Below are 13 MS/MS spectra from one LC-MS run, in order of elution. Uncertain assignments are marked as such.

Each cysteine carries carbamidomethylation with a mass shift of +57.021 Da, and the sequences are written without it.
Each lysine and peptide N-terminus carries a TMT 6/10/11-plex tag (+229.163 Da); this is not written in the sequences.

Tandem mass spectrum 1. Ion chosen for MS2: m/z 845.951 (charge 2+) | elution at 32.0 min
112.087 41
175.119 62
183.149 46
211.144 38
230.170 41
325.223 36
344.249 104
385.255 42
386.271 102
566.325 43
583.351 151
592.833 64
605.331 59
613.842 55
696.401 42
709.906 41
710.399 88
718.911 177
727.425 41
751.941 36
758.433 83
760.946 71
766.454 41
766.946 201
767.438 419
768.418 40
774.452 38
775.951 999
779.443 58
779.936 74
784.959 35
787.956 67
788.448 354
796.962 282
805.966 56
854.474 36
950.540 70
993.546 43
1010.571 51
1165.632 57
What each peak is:
imm(R-NH3)	112.087
y1	175.119
intact tag	230.170
y3	385.255
b1	386.271
b3-H3PO4	583.351
b11-H3PO4²⁺	709.906
b5-H3PO4	767.438
precursor-H3PO4²⁺	796.962
y9-NH3	993.546
y9	1010.571
Top candidate: RQS(+79.97)PSPSTRPIR
Chance of being right: 0.85
Calculated mass: 1689.8879 Da | Cleavages seen: 4 of 11 | Stretches of unproven order: Q2-S3, P4-R9, P10-I11

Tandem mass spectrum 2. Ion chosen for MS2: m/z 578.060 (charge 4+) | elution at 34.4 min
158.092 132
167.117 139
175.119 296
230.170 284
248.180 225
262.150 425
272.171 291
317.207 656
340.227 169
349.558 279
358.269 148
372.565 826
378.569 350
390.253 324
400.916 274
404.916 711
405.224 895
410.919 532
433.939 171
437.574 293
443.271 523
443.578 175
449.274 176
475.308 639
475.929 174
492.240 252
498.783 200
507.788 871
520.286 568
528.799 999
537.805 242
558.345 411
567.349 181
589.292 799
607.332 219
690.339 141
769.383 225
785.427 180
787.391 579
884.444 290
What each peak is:
y1-NH3	158.092
y1	175.119
intact tag	230.170
y2	262.150
b7³⁺	443.578
b4-H3PO4²⁺	475.308
b8³⁺	475.929
y4	492.240
b6-H3PO4²⁺	567.349
y5	589.292
b6-H2O²⁺	607.332
y6	690.339
y7-H2O	769.383
y7	787.391
y8	884.444
Top candidate: RKHS(+79.97)PSPPPPTPTESR
Chance of being right: 0.95
Calculated mass: 2308.2095 Da | Cleavages seen: 8 of 15 | Stretches of unproven order: R1-P7, T13-E14

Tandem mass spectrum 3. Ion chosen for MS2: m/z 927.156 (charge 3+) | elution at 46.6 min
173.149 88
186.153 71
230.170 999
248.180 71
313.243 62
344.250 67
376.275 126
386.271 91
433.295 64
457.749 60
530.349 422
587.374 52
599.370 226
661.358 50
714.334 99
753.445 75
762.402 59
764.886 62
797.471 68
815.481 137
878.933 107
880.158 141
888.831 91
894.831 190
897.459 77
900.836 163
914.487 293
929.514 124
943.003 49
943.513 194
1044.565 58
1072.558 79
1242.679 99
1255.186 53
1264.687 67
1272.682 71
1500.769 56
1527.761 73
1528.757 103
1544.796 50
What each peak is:
intact tag	230.170
y1	376.275
b1	386.271
y2	433.295
b6²⁺	457.749
y3	530.349
y4-H3PO4	599.370
y6-H3PO4	797.471
b6-NH3	897.459
b6	914.487
b13²⁺	943.003
a8	1044.565
b8	1072.558
b12	1527.761
b12+i	1528.757
Top candidate: RVGEQDSAPTQEKPTS(+79.97)PGK
Chance of being right: 0.95
Calculated mass: 2778.4522 Da | Cleavages seen: 8 of 18 | Stretches of unproven order: V2-D6, S7-A8, P9-E12, P14-S16

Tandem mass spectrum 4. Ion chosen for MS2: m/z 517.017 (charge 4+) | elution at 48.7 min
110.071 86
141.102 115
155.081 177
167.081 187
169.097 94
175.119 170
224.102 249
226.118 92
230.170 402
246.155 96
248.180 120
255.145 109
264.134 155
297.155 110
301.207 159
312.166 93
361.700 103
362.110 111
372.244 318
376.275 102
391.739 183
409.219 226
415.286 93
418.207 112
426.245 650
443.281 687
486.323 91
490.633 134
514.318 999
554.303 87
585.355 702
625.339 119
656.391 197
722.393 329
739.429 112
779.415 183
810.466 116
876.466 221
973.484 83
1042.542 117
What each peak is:
internal AP-CO	141.102
internal PG	155.081
internal AP	169.097
y1	175.119
internal QP	226.118
intact tag	230.170
y2-NH3	255.145
internal PAQ	297.155
b1	301.207
y3-NH3	312.166
y7²⁺	361.700
internal PPS(+79.97)	362.110
b2	372.244
y4-NH3	409.219
a3	415.286
y4	426.245
b3	443.281
a4	486.323
b4	514.318
y5	554.303
b5	585.355
y6	625.339
b6	656.391
y7	722.393
b7-H2O	739.429
y8	779.415
b8-H2O	810.466
y9	876.466
y11-H3PO4	1042.542
Top candidate: AAAAAATAPPS(+79.97)PGPAQPGPR
Chance of being right: 0.85
Runners-up: AAAAAAT(+79.97)APPSPGPAQPGPR (prob. 0.10)
Calculated mass: 2064.0356 Da | Cleavages seen: 13 of 19 | Stretches of unproven order: T7-S11, P17-P19

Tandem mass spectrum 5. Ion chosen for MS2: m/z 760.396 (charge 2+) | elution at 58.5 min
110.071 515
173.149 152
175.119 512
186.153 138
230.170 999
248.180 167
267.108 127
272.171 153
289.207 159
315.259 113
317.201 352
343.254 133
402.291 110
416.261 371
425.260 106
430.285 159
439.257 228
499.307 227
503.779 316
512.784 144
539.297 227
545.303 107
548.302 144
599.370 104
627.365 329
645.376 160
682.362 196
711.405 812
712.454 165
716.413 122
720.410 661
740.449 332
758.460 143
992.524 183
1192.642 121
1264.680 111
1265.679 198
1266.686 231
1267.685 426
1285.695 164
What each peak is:
imm(H)	110.071
y1	175.119
intact tag	230.170
internal HE	267.108
a1	289.207
b1	317.201
a2	402.291
y4	416.261
b2	430.285
b6-H3PO4²⁺	439.257
b3-H3PO4	499.307
b7-H3PO4²⁺	503.779
b8-H3PO4²⁺	539.297
y5	545.303
b4-H3PO4	627.365
y6	682.362
precursor-H3PO4²⁺	711.405
b5-H3PO4	740.449
y9-H3PO4	992.524
Top candidate: SLS(+79.97)QIHEAAVR
Chance of being right: 0.99
Calculated mass: 1518.7758 Da | Cleavages seen: 6 of 10 | Stretches of unproven order: S3-I5, A8-V10

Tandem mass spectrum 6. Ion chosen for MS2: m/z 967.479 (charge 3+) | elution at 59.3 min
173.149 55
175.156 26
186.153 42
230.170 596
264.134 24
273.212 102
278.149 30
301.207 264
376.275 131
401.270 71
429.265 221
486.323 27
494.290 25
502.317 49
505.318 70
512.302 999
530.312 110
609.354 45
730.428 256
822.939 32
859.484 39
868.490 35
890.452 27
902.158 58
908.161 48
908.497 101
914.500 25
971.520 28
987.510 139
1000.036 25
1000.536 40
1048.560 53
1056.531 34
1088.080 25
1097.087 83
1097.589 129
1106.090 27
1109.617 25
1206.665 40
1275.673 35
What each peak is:
intact tag	230.170
a1	273.212
b1	301.207
y1	376.275
a2	401.270
b2	429.265
internal GSK	502.317
y2	505.318
b3-H3PO4	512.302
b4-H3PO4	609.354
y4	730.428
y11-H3PO4²⁺	822.939
y5	890.452
y14-H3PO4²⁺	971.520
y6	987.510
y15-H3PO4²⁺	1000.036
y15-H3PO4²⁺+i	1000.536
y16-H3PO4²⁺	1048.560
y7-H3PO4	1056.531
y17-H3PO4²⁺	1097.087
y17-H3PO4²⁺+i	1097.589
Top candidate: AQT(+79.97)PPGPSLSGSKS(+79.97)PCPQEK
Chance of being right: 0.85
Runners-up: AQT(+79.97)PPGPSLSGS(+79.97)KSPCPQEK (prob. 0.05); AQT(+79.97)PPGPSLS(+79.97)GSKSPCPQEK (prob. 0.05)
Calculated mass: 2899.4161 Da | Cleavages seen: 7 of 19 | Stretches of unproven order: T3-S14, P17-Q18

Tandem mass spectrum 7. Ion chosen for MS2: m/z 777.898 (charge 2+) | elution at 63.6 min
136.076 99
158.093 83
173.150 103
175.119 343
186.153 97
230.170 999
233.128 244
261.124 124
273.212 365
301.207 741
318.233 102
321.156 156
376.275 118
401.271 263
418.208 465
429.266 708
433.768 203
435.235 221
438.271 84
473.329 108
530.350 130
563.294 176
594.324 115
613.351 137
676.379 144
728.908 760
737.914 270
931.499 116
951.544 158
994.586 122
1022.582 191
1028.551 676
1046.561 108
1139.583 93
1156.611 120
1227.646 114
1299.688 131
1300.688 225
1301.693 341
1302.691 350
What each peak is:
imm(Y)	136.076
y1-NH3	158.093
y1	175.119
intact tag	230.170
internal PY-CO	233.128
internal PY	261.124
a1	273.212
b1	301.207
y2-NH3	321.156
a2	401.271
y3-NH3	418.208
b2	429.266
y3	435.235
y5	563.294
b4	613.351
y6	676.379
precursor-H3PO4²⁺	728.908
y9-H3PO4	931.499
b8-H3PO4	951.544
b9-H3PO4	1022.582
y10-H3PO4	1028.551
y11-H3PO4	1156.611
Top candidate: AQPSVS(+79.97)LGAPYR
Chance of being right: 0.95
Calculated mass: 1553.7806 Da | Cleavages seen: 7 of 11 | Stretches of unproven order: P3-S4, V5-S6, G8-A9, P10-Y11

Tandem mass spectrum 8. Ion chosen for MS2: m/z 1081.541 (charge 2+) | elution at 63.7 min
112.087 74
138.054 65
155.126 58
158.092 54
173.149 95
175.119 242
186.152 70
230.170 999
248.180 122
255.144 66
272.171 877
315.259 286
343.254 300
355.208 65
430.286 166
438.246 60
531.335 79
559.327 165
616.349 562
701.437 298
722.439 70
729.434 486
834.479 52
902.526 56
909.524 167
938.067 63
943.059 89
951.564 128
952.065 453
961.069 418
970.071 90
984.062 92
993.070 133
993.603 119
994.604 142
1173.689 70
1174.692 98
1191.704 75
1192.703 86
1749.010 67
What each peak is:
imm(R-NH3)	112.087
y1-NH3	158.092
y1	175.119
intact tag	230.170
y2-NH3	255.144
y2	272.171
a1	315.259
b1	343.254
y3-H3PO4	355.208
b2	430.286
a3	531.335
b3	559.327
b4	616.349
a5	701.437
b5	729.434
b7-H3PO4	909.524
Top candidate: ISEGLPT(+79.97)PTKM(+15.99)T(+79.97)PR
Chance of being right: 0.85
Runners-up: ISEGLPTPT(+79.97)KM(+15.99)T(+79.97)PR (prob. 0.10)
Calculated mass: 2161.0661 Da | Cleavages seen: 7 of 13 | Stretches of unproven order: P6-T12

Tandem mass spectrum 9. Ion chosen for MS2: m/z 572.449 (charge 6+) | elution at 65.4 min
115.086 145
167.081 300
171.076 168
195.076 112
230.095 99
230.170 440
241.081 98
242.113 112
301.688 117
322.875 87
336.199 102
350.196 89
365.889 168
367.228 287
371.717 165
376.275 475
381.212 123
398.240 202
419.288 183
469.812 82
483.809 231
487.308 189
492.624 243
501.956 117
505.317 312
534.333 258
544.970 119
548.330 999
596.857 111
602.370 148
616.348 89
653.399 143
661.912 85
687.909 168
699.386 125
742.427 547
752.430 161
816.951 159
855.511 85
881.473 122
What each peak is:
intact tag	230.170
y3²⁺	301.688
b4³⁺	322.875
y4-H3PO4²⁺	336.199
b5³⁺	365.889
b1	367.228
y5-H3PO4²⁺	371.717
y1	376.275
b6³⁺	398.240
b3²⁺	419.288
b4²⁺	483.809
y2-H2O	487.308
y2	505.317
b5²⁺	548.330
b6²⁺	596.857
y3	602.370
internal KEE	616.348
b7²⁺	653.399
b8-H3PO4²⁺	687.909
y5-H3PO4	742.427
b9-H3PO4²⁺	752.430
b10-H3PO4²⁺	816.951
y6-H3PO4	855.511
b11-H3PO4²⁺	881.473
Top candidate: HIKEEPLS(+79.97)EEEPCTSTAIAS(+79.97)PEK
Chance of being right: 0.99
Calculated mass: 3428.6432 Da | Cleavages seen: 9 of 22 | Stretches of unproven order: I2-K3, S8-S20

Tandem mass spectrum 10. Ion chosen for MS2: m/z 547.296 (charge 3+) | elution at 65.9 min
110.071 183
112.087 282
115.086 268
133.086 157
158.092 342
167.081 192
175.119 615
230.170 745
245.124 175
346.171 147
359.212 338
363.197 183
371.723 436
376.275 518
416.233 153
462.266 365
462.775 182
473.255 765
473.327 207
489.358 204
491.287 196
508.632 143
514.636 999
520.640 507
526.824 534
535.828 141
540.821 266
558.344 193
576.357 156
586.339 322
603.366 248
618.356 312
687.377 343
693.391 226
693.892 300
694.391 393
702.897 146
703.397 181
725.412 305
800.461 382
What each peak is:
imm(R-NH3)	112.087
y1-NH3	158.092
y1	175.119
intact tag	230.170
y2-NH3	245.124
y3-NH3	346.171
b1	359.212
y3	363.197
b4²⁺	371.723
y4	462.266
b6-H3PO4²⁺	462.775
b2	473.255
b7-H3PO4²⁺	491.287
precursor-H3PO4³⁺	514.636
b8-H3PO4²⁺	540.821
a3	558.344
b3	586.339
y6	618.356
y7-H3PO4	687.377
b4-NH3	725.412
y8-H3PO4	800.461
Top candidate: ENLRLS(+79.97)GVVTSR
Chance of being right: 0.99
Calculated mass: 1638.8657 Da | Cleavages seen: 8 of 11 | Stretches of unproven order: L5-S6, G7-V8, T10-S11

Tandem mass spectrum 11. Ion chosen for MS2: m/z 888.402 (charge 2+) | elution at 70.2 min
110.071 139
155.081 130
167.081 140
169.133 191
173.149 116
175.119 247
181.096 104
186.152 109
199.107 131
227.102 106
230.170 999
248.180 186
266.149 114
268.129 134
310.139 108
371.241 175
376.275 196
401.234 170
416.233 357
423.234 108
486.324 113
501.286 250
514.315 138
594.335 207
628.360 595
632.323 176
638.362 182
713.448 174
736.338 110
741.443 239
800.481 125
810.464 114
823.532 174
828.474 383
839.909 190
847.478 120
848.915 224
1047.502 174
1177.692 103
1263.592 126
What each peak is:
y1	175.119
intact tag	230.170
b2	416.233
b4-H2O	632.323
b8-H2O	1047.502
b10-NH3	1263.592
Top candidate: ADFSPFGNSQGPS(+79.97)R
Chance of being right: 0.40
Runners-up: ADFS(+79.97)PFGNSQGPSR (prob. 0.20)

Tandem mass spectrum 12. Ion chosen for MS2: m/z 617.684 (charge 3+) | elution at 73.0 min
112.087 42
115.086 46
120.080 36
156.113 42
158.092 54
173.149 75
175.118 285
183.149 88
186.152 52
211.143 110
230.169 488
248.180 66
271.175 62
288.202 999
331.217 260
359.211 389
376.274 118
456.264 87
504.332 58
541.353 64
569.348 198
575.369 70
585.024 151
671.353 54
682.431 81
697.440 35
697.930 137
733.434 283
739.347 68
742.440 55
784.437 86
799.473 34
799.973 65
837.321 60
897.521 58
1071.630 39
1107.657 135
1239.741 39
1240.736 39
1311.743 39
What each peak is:
imm(R-NH3)	112.087
y1-NH3	158.092
y1	175.118
internal PL-CO	183.149
internal PL	211.143
intact tag	230.169
y2-NH3	271.175
y2	288.202
a1	331.217
b1	359.211
b2	456.264
a3	541.353
b3	569.348
precursor-H3PO4³⁺	585.024
b4	682.431
y10-H3PO4²⁺	697.930
b9-H3PO4²⁺	733.434
y7-H3PO4	1071.630
Top candidate: EPLIIS(+79.97)KEDIR
Chance of being right: 0.65
Runners-up: EPLILS(+79.97)KEDIR (prob. 0.35)

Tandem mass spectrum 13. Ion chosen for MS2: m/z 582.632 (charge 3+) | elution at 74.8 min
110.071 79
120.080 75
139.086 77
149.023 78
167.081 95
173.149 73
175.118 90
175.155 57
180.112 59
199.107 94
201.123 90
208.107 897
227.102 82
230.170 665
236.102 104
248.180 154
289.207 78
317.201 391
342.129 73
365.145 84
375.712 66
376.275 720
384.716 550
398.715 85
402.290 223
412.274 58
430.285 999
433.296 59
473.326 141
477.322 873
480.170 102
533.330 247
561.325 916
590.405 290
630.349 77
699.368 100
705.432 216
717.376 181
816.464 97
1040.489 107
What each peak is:
internal PE-CO	199.107
internal PE	227.102
intact tag	230.170
a1	289.207
b1	317.201
internal PED	342.129
y1	376.275
a2	402.290
b2-H2O	412.274
b2	430.285
y2	477.322
a3	533.330
b3	561.325
y3	590.405
b4-H2O	630.349
y4	705.432
b5-H3PO4	717.376
y5-H2O	816.464
Top candidate: SLMSS(+79.97)PEDLTK
Chance of being right: 0.75
Runners-up: SLMS(+79.97)SPEDLTK (prob. 0.20)

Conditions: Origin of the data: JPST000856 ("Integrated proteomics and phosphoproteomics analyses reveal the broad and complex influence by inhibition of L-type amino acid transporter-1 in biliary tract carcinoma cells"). The biological material was derived from Homo sapiens. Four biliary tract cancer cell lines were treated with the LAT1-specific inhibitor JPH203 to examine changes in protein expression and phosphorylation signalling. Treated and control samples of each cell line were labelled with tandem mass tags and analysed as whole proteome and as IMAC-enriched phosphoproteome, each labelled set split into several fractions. Experimental condition: strain: HuCCT1; material: biliary tract cancer cells; extract: IMAC phosphopeptide enrichment. Peptides were produced with trypsin as the protease. The experiment used Q Exactive as its mass spectrometer.